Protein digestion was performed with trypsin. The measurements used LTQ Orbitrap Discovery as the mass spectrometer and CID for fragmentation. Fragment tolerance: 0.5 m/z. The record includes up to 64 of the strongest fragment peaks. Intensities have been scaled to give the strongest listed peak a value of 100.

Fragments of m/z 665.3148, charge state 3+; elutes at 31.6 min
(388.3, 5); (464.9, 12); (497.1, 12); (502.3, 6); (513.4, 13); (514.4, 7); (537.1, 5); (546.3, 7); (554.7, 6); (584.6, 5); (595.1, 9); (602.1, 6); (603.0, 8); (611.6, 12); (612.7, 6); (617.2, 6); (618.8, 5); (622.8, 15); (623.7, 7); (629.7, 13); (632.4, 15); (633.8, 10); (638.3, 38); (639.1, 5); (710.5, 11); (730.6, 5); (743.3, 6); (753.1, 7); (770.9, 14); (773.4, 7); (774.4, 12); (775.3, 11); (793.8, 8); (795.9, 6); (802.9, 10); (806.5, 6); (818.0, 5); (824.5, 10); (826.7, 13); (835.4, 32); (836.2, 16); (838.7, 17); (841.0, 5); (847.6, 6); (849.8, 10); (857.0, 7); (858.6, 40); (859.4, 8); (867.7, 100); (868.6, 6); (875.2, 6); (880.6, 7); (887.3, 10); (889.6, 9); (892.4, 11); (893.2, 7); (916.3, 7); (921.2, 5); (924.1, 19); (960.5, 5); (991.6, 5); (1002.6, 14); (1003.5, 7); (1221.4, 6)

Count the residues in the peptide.
Number of residues: 17.

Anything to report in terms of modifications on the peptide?
Yes. On the peptide: oxidation on M10 and oxidation on M12.

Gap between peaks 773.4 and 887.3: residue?
Observed difference: 113.9. Matching residue: asparagine (N). Residue mass: 114.0.

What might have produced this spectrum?
  FLENRINDAM(+15.99)NM(+15.99)GHTAK, probability 99%

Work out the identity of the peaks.
y9(2+) = 497.1 | y5 = 513.4 | y11(2+) = 611.6 | a5 = 632.4 | b6 = 773.4 | y7 = 774.4 | y14(2+) = 802.9 | b14(2+) = 838.7 | y15-18(2+) = 858.6 | y15(2+) = 867.7 | b7 = 887.3 | y16(2+) = 924.1 | b8 = 1002.6 | b8 isotope = 1003.5

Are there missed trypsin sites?
1: after R5.

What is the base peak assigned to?
The peak at m/z 867.7 is the ion y15(2+), which here means the last 15 residues (ENRINDAMNMGHTAK), charge 2+.

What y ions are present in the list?
y5, y7, y9, y11, y14, y15 and y16.

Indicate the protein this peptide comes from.
Ubiquinone biosynthesis protein COQ9, mitochondrial (Coq9, Q8K1Z0), residues 267 to 283.